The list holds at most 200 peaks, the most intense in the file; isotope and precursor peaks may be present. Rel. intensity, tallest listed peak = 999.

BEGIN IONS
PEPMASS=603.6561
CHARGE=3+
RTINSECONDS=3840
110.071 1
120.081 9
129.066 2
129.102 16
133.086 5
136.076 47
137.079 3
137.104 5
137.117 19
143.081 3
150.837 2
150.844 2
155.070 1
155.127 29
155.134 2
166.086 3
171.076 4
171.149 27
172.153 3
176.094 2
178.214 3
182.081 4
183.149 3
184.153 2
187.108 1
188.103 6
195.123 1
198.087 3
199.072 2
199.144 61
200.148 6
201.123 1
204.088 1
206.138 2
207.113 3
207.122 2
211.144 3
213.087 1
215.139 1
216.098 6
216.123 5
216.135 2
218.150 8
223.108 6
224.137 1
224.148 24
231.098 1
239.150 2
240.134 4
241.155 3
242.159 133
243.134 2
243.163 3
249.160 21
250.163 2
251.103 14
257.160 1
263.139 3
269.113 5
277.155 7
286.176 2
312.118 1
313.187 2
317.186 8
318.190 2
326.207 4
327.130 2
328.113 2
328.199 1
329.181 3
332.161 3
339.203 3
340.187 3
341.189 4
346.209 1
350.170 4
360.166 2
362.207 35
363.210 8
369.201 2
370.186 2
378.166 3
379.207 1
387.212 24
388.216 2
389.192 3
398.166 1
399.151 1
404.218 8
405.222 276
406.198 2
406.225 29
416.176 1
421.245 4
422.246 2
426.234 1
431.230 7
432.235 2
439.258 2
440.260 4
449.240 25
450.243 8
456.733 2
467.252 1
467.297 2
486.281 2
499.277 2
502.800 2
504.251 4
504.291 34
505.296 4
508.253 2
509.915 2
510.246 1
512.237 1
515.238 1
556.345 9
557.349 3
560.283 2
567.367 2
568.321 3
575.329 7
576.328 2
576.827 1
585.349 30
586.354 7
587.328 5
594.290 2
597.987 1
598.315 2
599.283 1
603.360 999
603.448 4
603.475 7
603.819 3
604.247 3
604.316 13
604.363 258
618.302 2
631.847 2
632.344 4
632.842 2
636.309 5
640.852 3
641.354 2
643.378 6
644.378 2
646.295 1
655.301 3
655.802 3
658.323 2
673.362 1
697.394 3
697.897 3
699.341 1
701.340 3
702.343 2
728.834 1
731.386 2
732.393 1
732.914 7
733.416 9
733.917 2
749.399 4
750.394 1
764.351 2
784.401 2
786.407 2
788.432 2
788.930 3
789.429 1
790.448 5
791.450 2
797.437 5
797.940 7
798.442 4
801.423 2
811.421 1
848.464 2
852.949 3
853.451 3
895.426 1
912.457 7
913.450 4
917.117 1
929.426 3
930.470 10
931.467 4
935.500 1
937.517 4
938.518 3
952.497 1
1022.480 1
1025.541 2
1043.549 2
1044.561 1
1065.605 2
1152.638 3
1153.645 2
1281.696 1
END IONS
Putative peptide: NTEALQSKFFSPLQKA [0.90]
Calculated mass: 1807.9468 Da
Precursor error: -0.2 ppm
Intensity explained: 7%
Cleavages seen: 12 of 15
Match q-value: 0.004
Residues whose order the peaks leave open: N1-T2, P12-L13, K15-A16
Peak assignments: 120.081 [imm(F)], 188.103 [a2+], 198.087 [b2-H2O+], 199.072 [b2-NH3+], 201.123 [y2-NH3+], 216.098 [b2+], 218.150 [y2+], 313.187 [y6-H2O++], 327.130 [b3-H2O+], 328.113 [b3-NH3+], 328.199 [y3-H2O+], 329.181 [y3-NH3+], 346.209 [y3+], 387.212 [y7-NH3++], 398.166 [b4-H2O+], 399.151 [b4-NH3+], 416.176 [b4+], 512.237 [b5-NH3+], 556.345 [y5+], 557.349 [y5+ isotope], 597.987 [prec-NH3+++], 598.315 [prec-NH3+++ isotope], 618.302 [b11-H2O++], 631.847 [y11-H2O++], 632.344 [y11-NH3++], 632.842 [y11-NH3++ isotope], 640.852 [y11++], 641.354 [y11++ isotope], 643.378 [y6+], 644.378 [y6+ isotope], 697.394 [y12++], 697.897 [y12++ isotope], 732.914 [y13++], 733.416 [y13++ isotope], 733.917 [y13++ 2nd isotope], 788.432 [y14-H2O++], 788.930 [y14-NH3++], 789.429 [y14-NH3++ isotope], 790.448 [y7+], 791.450 [y7+ isotope], 797.437 [y14++], 797.940 [y14++ isotope], 798.442 [y14++ 2nd isotope], 937.517 [y8+], 938.518 [y8+ isotope], 1065.605 [y9+], 1152.638 [y10+], 1153.645 [y10+ isotope]

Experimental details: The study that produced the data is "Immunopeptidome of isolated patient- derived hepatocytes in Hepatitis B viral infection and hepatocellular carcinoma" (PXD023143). The analysed material came from Homo sapiens. Recorded for this sample: extract: HLA-I bound peptides (immunoprecipitation). Peptides analyzed as is, no protease digest. Fragmentation by HCD; spectra measured on Orbitrap Fusion Lumos.